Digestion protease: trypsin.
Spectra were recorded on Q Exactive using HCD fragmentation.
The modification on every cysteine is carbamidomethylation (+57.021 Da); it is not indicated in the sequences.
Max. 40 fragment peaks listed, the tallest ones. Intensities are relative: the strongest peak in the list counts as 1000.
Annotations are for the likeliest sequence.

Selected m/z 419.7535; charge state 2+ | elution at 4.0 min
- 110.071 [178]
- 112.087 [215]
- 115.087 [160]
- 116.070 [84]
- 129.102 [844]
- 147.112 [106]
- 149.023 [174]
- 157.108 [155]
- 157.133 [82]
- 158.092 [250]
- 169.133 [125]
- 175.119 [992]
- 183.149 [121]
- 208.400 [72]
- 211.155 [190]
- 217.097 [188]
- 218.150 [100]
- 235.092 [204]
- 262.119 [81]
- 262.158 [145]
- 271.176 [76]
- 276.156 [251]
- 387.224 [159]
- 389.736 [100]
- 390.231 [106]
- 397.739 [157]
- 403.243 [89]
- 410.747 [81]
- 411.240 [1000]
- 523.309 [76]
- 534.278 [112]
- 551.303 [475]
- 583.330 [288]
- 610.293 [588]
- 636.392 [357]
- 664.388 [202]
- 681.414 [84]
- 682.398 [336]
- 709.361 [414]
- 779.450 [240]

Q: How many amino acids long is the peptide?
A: The peptide has 7 residues.

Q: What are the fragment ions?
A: 175.12 is y1; 583.33 is y5; 682.40 is y6; 551.30 is b5; 276.16 is b5(2+); 664.39 is b6; 157.11 is y1-H2O; 158.09 is y1-NH3; 271.18 is y2-NH3; 534.28 is b5-NH3; 523.31 is a5; 636.39 is a6; 410.75 is prec-H2O(2+); 411.24 is prec-NH3(2+); 110.07 is Imm-H; 112.09 is Imm-R-NH3

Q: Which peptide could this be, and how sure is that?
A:
* RVGTHIR: firm

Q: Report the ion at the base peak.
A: At m/z 411.240: prec-NH3(2+), corresponding to the whole peptide after loss of ammonia.

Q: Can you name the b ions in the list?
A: b5 and b6.